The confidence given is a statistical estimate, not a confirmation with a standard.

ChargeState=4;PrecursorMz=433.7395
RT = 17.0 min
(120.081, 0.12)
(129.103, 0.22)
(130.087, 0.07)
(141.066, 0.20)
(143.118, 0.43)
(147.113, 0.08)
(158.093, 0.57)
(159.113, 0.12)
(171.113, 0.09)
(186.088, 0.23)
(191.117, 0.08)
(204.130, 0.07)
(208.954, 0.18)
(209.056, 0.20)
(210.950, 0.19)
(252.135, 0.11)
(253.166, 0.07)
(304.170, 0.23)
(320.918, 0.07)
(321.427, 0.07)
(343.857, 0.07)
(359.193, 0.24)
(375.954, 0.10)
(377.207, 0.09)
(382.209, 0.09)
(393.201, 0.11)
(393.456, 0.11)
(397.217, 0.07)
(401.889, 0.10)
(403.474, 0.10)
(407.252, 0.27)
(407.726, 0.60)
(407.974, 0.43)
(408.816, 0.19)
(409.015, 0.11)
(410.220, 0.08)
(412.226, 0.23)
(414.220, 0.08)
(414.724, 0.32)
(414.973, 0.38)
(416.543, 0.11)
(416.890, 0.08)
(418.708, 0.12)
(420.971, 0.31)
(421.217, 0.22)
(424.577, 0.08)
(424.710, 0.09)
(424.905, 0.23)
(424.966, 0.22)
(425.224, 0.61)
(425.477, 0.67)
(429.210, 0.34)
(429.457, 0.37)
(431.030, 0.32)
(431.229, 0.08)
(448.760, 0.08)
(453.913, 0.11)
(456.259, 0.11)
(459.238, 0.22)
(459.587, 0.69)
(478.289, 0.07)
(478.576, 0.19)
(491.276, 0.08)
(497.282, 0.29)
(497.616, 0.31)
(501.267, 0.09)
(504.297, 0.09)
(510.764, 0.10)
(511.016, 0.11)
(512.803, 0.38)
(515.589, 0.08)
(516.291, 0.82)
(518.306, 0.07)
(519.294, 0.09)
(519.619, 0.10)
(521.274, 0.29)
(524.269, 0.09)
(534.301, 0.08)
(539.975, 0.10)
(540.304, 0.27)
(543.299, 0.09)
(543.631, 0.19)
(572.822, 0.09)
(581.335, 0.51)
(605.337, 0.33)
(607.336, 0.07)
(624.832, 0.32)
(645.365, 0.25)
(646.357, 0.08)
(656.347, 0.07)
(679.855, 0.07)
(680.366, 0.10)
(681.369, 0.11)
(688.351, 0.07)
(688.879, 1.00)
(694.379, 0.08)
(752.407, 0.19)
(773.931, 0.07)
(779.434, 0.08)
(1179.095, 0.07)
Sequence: NAGLSQHLRVHSREK
Confidence: confident
Molecular formula: C72H122N28O22
Explained intensity: 33%
Backbone bonds with an ion: 11 of 14
Protein's organism: Homo sapiens
Order not shown by the fragments: R9-V10, S12-E14
Explained peaks: 688.88 = y_11^2, 516.29 = y_13^3, 459.59 = y_11^3, 158.09 = a_2, 581.34 = y_9^2, 512.80 = y_8^2, 497.62 = y_12^3 isotope, 497.28 = y_12^3, 407.25 = int HLR, 645.37 = y_10^2, 186.09 = b_2, 129.10 = y_1-H2O, 456.26 = y_7^2, 680.37 = y_11-NH3^2, 539.98 = y_14^3, 572.82 = y_9-NH3^2, 519.29 = y_4, 504.30 = y_8-NH3^2, 147.11 = y_1, 130.09 = y_1-NH3, 607.34 = b_11^2, 656.35 = y_5, 773.93 = y_13^2

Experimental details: In terms of species, the sample is from Homo sapiens. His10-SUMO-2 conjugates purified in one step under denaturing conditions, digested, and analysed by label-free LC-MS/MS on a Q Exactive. Experimental condition: strain: U2OS; extract: His10-SUMO-2 conjugate purification (denaturing). The peptides come from proteins digested with trypsin. The data were collected using HCD fragmentation.